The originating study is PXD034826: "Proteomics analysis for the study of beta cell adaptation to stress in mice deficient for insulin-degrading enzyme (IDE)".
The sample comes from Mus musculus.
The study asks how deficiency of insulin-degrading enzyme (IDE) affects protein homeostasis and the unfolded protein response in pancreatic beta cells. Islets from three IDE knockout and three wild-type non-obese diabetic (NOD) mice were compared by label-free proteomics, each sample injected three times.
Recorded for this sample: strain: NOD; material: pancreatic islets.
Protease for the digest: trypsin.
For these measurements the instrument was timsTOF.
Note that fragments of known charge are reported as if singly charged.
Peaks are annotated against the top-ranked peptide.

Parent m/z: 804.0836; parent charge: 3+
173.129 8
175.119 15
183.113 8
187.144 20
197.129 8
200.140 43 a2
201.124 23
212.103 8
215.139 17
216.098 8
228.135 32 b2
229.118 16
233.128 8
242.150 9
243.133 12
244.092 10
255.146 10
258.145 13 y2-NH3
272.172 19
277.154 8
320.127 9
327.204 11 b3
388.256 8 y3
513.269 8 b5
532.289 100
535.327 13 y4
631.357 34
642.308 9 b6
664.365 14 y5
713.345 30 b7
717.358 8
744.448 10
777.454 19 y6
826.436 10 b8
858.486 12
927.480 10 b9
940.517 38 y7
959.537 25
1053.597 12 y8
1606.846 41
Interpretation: [Carbamidomethyl]-AVVGEEALTSDDLLYLEFLQK
Match probability: 0.70
Competing matches: none